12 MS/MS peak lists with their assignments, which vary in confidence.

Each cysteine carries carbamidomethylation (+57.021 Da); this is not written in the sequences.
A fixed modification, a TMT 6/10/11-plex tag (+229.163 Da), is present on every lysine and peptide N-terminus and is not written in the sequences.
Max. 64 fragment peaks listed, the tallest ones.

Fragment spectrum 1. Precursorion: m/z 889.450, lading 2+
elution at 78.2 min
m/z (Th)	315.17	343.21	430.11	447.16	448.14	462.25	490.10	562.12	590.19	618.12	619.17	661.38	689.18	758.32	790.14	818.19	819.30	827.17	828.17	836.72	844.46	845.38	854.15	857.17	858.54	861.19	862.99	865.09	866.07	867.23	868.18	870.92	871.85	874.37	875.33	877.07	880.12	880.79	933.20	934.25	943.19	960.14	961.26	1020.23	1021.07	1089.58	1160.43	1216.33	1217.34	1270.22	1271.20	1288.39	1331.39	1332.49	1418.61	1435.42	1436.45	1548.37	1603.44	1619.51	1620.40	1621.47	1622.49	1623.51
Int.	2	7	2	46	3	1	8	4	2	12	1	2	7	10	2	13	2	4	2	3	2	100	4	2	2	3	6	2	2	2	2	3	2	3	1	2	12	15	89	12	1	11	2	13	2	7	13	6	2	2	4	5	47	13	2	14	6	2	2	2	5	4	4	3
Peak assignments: y4 (447.16), y5 +D (562.12), y7 +PV (758.32), y8 +S (845.38), y9 +D (960.14), y11 +AE (1160.43), y12 +Q (1288.39), y13 +F (1435.42), b1 +L (343.21), b2 +F (490.10), b3 +Q (618.12), b4 +A (689.18), b5 +E (818.19), b6 +D (933.20), b7 +S (1020.23), b9 +PV (1216.33), b10 +D (1331.39), b11 +S (1418.61), y8-H2O (827.17), y12-H2O (1270.22), y12-NH3 (1271.20), a1 (315.17), a3 (590.19), a5 (790.14), parent-H2O(2+) (880.12), y4 13C (448.14), b3 13C (619.17), b5 13C (819.30), b6 13C (934.25), y9 13C (961.26), b7 13C (1021.07), b9 13C (1217.34), b10 13C (1332.49), y13 13C (1436.45)
Interpretation: LFQAEDSPVDSQGR
Match confidence: 99%
Lower-ranked matches: n/a

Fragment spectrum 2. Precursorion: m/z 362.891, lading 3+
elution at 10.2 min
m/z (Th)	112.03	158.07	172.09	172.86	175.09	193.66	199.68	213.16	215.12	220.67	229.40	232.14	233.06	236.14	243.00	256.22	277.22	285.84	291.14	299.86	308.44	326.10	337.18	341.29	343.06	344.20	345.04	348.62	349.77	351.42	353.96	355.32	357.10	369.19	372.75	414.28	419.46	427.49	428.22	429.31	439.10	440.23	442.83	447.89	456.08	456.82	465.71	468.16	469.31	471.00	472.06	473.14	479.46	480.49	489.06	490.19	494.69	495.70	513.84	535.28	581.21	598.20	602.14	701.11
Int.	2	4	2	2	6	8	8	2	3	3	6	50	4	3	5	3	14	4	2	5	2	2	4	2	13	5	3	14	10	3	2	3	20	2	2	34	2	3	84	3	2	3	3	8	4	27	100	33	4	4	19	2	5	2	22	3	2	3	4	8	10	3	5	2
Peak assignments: y1 +R (175.09), y2 +G (232.14), y4 +QE (489.06), y5 +I (602.14), b1(2+) +R (193.66), b3 +VI (598.20), b5(2+) +QE (428.22), b6(2+) +G (456.82), y3-H2O (343.06), y4-NH3 (472.06), b2-NH3 (468.16), b3-NH3 (581.21), b6-H2O(2+) (447.89), parent-H2O(3+) (357.10), b2-NH3 13C (469.31), y4-NH3 13C (473.14), y4 13C (490.19)
Interpretation: RVIQEGR
Match confidence: 95%
Lower-ranked matches: n/a

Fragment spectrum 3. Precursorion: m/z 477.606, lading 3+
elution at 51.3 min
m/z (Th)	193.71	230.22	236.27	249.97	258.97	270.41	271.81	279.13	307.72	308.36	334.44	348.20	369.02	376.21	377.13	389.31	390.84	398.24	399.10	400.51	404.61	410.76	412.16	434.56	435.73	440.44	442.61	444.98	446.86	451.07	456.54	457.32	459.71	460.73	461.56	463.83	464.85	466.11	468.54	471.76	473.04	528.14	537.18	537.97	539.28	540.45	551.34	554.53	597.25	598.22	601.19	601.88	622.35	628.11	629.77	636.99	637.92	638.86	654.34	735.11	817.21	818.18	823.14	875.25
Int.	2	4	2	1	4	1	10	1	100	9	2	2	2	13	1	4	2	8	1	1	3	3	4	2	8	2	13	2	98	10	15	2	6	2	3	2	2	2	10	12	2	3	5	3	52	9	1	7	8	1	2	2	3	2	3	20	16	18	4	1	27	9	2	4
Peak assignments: y1 +K (376.21), y2 +Y (539.28), y3 +D (654.34), y4 +Y (817.21), b1(2+) +R (193.71), b3(2+) +LD (307.72), b4(2+) +Y (389.31), b5(2+) +D (446.86), b6(2+) +Y (528.14), b3-NH3 (597.25), parent-H2O(3+) (471.76), y1 13C (377.13), y2 13C (540.45), b3-NH3 13C (598.22), y4 13C (818.18)
Interpretation: RLDYDYK
Match confidence: 99%
Lower-ranked matches: n/a

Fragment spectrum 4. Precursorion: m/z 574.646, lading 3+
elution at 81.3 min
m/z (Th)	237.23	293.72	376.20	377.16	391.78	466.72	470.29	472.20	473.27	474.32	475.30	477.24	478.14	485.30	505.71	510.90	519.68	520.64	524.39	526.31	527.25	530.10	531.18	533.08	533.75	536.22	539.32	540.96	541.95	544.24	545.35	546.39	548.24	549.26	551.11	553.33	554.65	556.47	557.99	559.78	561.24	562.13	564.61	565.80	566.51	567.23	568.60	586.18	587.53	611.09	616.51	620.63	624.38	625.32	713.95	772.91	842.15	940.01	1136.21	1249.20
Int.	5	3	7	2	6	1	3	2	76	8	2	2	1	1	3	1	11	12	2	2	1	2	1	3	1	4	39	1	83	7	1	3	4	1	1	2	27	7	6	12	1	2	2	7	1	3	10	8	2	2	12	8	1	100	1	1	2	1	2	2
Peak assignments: y1 +K (376.20), y2 +P (473.27), y2(2+) (237.23), y3 +L (586.18), y3(2+) (293.72), y5(2+) +PV (391.78), b9(2+) (625.32), b7-H3PO4(2+) (470.29), b8-H2O(2+) (559.78), b9-H2O(2+) (616.51), b8-H3PO4(2+) or b7(2+) (519.68), parent-H3PO4(3+) (541.95), y1 13C (377.16), y2 13C (474.32)
Interpretation: VSDQNS[Phospho]PVLPK
Match confidence: 98%
Lower-ranked matches: n/a

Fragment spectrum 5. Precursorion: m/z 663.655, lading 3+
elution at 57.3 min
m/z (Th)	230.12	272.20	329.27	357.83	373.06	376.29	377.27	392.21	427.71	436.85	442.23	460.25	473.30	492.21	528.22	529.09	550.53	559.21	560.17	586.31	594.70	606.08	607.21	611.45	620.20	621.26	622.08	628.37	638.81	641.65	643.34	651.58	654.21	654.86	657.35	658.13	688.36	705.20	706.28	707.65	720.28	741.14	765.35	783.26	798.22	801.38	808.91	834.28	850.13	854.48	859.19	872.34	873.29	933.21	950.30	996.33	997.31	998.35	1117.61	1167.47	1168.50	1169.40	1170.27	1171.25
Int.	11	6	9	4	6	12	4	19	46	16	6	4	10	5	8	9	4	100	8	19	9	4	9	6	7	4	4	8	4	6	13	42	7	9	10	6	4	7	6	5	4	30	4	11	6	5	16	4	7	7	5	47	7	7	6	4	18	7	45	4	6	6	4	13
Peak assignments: y2 +PR (272.20), y3 +T (373.06), y4 +S (460.25), y6 +LD (688.36), y10 (1117.61), y10(2+) (559.21), y11(2+) +A (594.70), b4 (643.34), b6 +AS (801.38), b7 +A (872.34), b7(2+) (436.85), b11(2+) (651.58), b13(2+) +LD (765.35), b14(2+) +S (808.91), y4-H2O (442.23), y8-H2O(2+) (473.30), b6-H2O (783.26), b7-H2O (854.48), b7 13C (873.29)
Interpretation: QVGEASAPGDCLDSTPR
Match confidence: 98%
Lower-ranked matches: n/a

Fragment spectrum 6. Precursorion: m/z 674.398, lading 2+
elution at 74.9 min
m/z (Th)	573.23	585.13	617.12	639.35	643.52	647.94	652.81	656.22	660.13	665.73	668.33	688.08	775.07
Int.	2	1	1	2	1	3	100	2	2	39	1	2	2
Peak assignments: b3 +DID (573.23), parent-H2O(2+) (665.73)
Interpretation: DIDALSQK
Match confidence: 60%
Lower-ranked matches: n/a

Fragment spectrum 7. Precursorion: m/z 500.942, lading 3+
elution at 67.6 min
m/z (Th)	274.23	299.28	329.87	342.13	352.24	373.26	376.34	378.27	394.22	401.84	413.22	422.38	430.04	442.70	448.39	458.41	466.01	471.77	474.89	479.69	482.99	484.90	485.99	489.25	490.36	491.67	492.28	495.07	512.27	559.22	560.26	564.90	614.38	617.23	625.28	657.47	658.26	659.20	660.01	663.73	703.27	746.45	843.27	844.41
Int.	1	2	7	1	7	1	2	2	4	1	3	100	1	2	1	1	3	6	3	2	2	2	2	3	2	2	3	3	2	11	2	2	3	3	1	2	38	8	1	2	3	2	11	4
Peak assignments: y5 (617.23), y7 +PE (843.27), y7(2+) (422.38), y8(2+) +V (471.77), b3 +TVE (559.22), b4 +V (658.26), b5(2+) +P (378.27), b6(2+) +E (442.70), b9(2+) +DEV (614.38), b10(2+) +V (663.73), b3 13C (560.26), b4 13C (659.20), y7 13C (844.41)
Interpretation: TVEVPEDEVVR
Match confidence: 99%
Lower-ranked matches: n/a

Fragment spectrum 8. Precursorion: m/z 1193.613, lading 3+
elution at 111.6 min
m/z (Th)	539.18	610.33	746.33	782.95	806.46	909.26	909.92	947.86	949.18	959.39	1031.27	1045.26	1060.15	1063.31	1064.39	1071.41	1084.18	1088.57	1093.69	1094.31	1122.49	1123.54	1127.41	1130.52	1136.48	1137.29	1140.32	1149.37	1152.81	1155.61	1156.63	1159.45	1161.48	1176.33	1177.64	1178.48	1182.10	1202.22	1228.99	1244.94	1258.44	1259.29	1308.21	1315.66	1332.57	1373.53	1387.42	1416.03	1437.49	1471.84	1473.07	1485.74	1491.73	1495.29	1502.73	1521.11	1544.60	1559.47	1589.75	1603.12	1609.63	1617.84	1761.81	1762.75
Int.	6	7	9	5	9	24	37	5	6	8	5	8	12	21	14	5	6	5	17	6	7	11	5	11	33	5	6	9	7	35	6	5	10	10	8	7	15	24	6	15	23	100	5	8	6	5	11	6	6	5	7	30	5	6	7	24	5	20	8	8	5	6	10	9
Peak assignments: y5 (539.18), y6 +A (610.33), y8 +PV (806.46), y10 +PC (1063.31), y11 +L (1176.33), y13 +GV (1332.57), y17 (1761.81), y22(2+) (1122.49), b9 (1123.54), b12 +VLR (1491.73), b12(2+) (746.33), b16(2+) (909.92), b19(2+) +VSG (1031.27), b21(2+) +WG (1152.81), b22(2+) +V (1202.22), b25(2+) +LPC (1387.42), b27(2+) +PV (1485.74), b28(2+) +A (1521.11), b29(2+) +H (1589.75), b29(3+) (1060.15), b30(3+) +T (1093.69), b31(3+) +Q (1136.48), b32(3+) +G (1155.61), y11-NH3 (1159.45), b23(2+) or y12-NH3 (1258.44), y10 13C (1064.39), y17 13C (1762.75)
Interpretation: DFVGTTVSSVLRPGGDVSGWGVLPCPVAHTQGP
Match confidence: 99%
Lower-ranked matches: n/a

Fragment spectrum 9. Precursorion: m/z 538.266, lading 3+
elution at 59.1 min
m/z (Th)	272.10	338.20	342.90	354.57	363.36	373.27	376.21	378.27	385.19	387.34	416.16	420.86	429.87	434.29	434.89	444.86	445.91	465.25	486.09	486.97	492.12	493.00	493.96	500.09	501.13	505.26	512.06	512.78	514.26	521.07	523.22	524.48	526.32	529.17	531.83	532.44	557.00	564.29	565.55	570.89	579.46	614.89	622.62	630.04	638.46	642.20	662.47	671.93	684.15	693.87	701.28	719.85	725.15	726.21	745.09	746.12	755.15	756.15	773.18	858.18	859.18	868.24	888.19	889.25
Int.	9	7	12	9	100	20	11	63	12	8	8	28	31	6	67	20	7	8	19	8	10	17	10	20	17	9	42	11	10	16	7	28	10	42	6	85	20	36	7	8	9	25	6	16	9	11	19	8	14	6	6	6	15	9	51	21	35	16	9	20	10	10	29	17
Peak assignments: y2 +YR (338.20), y4 +EY (630.04), y5 +D (745.09), y5(2+) (373.27), y6 +I (858.18), y6(2+) (429.87), y7(2+) +A (465.25), b2 +YQ (521.07), b3 +Y (684.15), b4 +A (755.15), b4(2+) (378.27), b5 +I (868.24), b5(2+) (434.89), b6(2+) +D (492.12), b8(2+) +EY (638.46), b9(2+) +Y (719.85), parent-H2O(3+) (532.44), y5 13C (746.12), b4 13C (756.15), y6 13C (859.18)
Interpretation: YQYAIDEYYR
Match confidence: 99%
Lower-ranked matches: n/a

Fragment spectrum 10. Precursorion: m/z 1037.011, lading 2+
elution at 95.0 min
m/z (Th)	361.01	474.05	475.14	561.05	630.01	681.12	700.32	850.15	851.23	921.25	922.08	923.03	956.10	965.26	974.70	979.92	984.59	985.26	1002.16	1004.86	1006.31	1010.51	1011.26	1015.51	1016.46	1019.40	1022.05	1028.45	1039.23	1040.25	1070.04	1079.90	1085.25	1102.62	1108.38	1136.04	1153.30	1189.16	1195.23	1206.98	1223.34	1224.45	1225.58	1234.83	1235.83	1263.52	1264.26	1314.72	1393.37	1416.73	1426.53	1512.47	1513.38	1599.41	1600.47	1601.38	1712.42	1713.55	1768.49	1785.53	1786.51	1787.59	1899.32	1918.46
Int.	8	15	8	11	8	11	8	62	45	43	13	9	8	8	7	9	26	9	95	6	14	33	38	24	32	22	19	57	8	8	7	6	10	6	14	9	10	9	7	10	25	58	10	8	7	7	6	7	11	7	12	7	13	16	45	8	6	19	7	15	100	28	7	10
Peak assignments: y5 (681.12), y8 +TQE (1039.23), y10 +AI (1223.34), y13 +SSD (1512.47), y14 +S (1599.41), b1 +M (361.01), b2 +I (474.05), b3 +S (561.05), b6 +SSD (850.15), b7 +A (921.25), b10 +ITQ (1263.52), b14 (1785.53), b4-H2O (630.01), b14-NH3 (1768.49), a8 (1006.31), b7 13C (922.08)
Interpretation: MISSSDAITQEFMDLR
Match confidence: 99%
Lower-ranked matches: n/a

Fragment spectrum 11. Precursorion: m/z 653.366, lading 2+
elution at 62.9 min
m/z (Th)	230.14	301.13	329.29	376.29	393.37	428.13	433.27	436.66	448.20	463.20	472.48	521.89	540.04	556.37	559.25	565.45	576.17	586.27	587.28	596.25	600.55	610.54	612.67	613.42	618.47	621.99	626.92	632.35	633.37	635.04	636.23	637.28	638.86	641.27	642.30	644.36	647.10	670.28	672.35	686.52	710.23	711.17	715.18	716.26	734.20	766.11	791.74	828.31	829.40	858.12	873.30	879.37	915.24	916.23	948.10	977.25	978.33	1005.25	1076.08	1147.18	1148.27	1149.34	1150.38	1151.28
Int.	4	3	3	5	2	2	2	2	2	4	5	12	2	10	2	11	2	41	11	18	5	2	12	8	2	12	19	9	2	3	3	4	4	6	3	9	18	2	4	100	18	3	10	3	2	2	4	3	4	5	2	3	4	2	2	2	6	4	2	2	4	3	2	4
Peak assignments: y1 +K (376.29), y2 +G (433.27), y3 +Y (596.25), b1 +A (301.13), b2 +F (448.20), b4 +FD (710.23), b5 +Y (873.30), parent-H2O(2+) (644.36)
Interpretation: AFFDYGK
Match confidence: 90%
Lower-ranked matches: n/a

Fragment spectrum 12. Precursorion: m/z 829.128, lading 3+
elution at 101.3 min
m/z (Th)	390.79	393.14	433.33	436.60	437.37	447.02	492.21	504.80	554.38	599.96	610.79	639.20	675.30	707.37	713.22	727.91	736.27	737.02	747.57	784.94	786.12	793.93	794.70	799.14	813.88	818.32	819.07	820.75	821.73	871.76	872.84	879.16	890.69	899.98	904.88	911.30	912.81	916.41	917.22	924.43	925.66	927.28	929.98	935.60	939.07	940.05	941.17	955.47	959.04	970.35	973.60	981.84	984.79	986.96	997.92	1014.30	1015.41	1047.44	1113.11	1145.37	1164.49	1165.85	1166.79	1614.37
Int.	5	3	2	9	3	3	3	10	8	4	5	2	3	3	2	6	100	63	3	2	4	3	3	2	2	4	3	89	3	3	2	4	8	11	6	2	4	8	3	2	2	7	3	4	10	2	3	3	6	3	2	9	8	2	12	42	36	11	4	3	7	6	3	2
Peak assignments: y5(2+) (436.60), y10(2+) (736.27), y11(2+) +D (793.93), y14(2+) +FFL (997.92), y15(2+) +V (1047.44), b1 +Y (393.14), b2 +V (492.21), b6 (1014.30)
Interpretation: YVFFLDPCNLDLINRK
Match confidence: 90%
Lower-ranked matches: n/a

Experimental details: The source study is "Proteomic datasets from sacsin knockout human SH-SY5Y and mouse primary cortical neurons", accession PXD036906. The sample was taken from Mus musculus. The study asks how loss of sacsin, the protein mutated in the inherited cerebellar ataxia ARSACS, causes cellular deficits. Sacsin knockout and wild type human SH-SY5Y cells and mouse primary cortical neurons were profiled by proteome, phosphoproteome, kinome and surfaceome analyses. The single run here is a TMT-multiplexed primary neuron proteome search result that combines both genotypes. Peptides were generated by digestion with trypsin. Fragmentation used: CID. Low-resolution MS/MS; allow 0.5 m/z on fragment masses.